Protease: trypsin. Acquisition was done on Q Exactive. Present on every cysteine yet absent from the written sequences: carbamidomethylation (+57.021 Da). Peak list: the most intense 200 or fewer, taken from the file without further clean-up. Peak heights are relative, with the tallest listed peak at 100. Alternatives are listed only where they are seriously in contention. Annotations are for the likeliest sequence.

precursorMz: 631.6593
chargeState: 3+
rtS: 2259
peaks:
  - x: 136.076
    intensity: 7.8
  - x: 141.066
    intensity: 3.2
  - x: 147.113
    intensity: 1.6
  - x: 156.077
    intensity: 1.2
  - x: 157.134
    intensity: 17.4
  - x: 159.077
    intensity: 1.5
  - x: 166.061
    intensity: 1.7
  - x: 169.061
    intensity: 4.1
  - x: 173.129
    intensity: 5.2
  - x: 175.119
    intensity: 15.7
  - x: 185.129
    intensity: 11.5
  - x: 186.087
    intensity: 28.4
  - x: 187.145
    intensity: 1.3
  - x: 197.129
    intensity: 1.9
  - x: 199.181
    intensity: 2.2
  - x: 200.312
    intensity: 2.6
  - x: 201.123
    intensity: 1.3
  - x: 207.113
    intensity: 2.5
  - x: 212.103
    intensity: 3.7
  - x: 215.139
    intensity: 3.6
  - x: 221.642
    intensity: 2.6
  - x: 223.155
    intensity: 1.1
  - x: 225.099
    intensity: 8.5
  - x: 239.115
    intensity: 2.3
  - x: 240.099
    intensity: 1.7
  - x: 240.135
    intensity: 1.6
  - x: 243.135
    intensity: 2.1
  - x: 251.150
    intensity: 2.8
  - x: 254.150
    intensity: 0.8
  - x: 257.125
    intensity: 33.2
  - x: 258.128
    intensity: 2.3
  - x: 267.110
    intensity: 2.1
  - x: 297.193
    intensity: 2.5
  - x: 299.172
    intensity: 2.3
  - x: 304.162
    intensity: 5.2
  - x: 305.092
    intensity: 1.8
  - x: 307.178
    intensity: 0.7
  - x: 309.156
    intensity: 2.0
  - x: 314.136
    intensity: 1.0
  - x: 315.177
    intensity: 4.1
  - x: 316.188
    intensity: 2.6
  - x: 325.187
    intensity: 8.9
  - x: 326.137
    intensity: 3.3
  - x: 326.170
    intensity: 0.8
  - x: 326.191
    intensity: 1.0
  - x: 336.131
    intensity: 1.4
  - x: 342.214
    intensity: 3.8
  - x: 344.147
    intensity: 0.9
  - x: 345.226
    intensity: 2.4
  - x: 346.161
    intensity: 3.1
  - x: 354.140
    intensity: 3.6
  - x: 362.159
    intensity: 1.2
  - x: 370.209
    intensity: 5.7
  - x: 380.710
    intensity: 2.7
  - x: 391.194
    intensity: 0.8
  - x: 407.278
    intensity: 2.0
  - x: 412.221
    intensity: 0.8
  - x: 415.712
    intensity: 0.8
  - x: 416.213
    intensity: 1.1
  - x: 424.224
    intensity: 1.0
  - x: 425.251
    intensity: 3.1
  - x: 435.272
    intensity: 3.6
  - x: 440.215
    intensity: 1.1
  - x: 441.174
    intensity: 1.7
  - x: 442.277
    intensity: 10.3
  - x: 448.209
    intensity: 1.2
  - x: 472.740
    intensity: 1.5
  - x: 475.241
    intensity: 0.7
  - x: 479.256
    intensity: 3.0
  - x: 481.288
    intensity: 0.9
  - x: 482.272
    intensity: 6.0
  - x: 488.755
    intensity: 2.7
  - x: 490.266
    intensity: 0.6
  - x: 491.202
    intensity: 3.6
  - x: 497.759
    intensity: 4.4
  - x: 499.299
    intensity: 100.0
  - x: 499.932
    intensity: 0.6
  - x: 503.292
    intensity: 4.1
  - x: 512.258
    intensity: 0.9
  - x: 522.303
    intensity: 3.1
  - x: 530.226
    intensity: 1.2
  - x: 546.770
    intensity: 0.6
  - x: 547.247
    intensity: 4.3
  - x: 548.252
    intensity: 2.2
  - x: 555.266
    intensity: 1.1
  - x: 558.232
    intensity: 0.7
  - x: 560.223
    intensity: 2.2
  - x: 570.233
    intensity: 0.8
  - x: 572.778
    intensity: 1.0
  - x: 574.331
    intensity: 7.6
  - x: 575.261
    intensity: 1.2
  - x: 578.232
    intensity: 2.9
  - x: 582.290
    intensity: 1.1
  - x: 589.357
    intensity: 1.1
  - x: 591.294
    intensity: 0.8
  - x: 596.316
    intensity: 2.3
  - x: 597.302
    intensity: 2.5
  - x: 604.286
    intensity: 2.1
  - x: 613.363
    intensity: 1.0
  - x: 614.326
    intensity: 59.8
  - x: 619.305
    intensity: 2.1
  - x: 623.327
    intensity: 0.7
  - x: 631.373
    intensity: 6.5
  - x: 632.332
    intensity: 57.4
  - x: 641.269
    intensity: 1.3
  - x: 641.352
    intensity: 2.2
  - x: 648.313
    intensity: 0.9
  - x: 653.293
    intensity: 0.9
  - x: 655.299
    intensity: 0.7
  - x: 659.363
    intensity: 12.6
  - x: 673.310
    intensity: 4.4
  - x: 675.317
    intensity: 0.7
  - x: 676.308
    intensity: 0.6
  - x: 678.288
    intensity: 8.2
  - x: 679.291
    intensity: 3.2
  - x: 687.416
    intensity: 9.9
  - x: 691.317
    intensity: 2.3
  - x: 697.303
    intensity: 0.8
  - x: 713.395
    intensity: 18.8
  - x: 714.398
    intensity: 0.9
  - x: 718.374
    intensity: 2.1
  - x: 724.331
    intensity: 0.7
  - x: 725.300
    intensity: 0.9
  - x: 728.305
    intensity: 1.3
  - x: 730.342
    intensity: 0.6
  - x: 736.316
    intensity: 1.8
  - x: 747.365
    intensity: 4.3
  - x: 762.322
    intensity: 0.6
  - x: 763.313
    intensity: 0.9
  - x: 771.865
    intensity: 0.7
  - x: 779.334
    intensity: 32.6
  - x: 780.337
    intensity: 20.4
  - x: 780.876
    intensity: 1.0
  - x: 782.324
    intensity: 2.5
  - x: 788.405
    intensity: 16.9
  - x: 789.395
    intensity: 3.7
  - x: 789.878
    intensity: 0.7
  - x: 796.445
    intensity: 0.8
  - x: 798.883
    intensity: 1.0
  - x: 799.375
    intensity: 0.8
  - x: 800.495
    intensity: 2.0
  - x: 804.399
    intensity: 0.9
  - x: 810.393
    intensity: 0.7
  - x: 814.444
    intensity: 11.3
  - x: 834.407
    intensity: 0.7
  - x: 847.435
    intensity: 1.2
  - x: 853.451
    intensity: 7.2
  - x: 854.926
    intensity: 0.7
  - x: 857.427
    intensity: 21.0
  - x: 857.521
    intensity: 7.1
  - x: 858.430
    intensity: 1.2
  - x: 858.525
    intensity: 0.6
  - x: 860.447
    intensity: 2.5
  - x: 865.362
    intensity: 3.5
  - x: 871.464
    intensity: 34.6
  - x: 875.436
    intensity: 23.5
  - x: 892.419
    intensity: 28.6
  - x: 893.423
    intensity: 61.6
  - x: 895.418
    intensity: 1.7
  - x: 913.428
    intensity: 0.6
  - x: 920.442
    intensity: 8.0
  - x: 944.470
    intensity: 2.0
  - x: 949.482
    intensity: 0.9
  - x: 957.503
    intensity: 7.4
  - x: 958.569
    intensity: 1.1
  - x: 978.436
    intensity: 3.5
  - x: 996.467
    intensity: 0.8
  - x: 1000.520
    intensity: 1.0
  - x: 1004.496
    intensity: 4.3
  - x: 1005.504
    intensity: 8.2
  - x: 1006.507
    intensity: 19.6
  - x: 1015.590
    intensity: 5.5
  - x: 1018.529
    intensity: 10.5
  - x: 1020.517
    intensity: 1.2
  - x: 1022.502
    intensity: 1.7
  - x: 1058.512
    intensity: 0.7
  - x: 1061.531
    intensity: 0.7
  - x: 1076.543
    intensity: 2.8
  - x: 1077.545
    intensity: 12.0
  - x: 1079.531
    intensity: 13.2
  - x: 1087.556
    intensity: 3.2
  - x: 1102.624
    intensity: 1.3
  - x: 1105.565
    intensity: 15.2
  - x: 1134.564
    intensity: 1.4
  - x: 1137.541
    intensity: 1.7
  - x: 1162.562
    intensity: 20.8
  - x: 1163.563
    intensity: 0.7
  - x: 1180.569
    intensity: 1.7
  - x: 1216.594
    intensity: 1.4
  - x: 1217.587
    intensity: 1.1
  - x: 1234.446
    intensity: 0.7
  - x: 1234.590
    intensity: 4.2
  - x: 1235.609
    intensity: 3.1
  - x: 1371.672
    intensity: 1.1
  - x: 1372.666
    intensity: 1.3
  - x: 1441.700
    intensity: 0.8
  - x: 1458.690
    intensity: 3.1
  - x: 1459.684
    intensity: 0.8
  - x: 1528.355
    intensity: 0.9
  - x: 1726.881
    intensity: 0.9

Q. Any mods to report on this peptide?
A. No, there is none to report.

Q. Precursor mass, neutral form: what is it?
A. It is 1891.956 Da, since (m/z − 1.00728) × 3 gives that value.

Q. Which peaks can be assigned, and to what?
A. 175.119 (y1 +R) | 345.226 (y3 +GI) | 442.277 (y4 +P) | 221.642 (y4++) | 499.299 (y5 +G) | 614.326 (y6 +D) | 713.395 (y7 +V) | 814.444 (y8 +T) | 871.464 (y9 +G) | 1018.529 (y10 +F) | 1105.565 (y11 +S) | 1371.672 (y13 +HE) | 1458.690 (y14 +S) | 854.926 (y16++ +IH) | 185.129 (b2 +AL) | 435.272 (b4 +IH) | 522.303 (b5 +S) | 659.363 (b6 +H) | 788.405 (b7 +E) | 875.436 (b8 +S) | 1022.502 (b9 +F) | 1079.531 (b10 +G) | 1180.569 (b11 +T) | 425.251 (y4-NH3) | 482.272 (y5-NH3) | 596.316 (y6-H2O) | 597.302 (y6-NH3) | 853.451 (y9-H2O) | 1000.520 (y10-H2O) | 1087.556 (y11-H2O) | 1216.594 (y12-H2O) | 641.352 (b6-H2O) | 857.427 (b8-H2O) | 1004.496 (b9-H2O) | 1162.562 (b11-H2O) | 157.134 (a2) | 407.278 (a4) | 631.373 (a6) | 141.066 (internal GT-H2O) | 159.077 (internal GT) | 173.129 (internal TV-CO) | 201.123 (internal TV) | 212.103 (internal GPG) | 223.155 (internal IH-CO) | 225.099 (internal HS) | 239.115 (internal HE-CO) | 251.150 (internal IH) | 267.110 (internal HE) | 325.187 (internal GPGI) | 336.131 (internal SHE-H2O) | 344.147 (internal HSH-H2O) | 354.140 (internal SHE) | 362.159 (internal HSH) | 441.174 (internal SHES) | 475.241 (internal IHSH) | 491.202 (internal HSHE) | 326.191 (internal GPGI M+1) | 714.398 (y7 M+1) | 858.430 (b8-H2O M+1) | 1163.563 (b11-H2O M+1) | 1217.587 (y12-H2O M+1) | 1372.666 (y13 M+1) | 1459.684 (y14 M+1)

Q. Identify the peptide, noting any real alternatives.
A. ALIHSHESFGTVDGPGIR - very high

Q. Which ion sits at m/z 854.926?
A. The ion observed at m/z 854.926 is y16++. It represents the last 16 residues (IHSHESFGTVDGPGIR), charge 2+.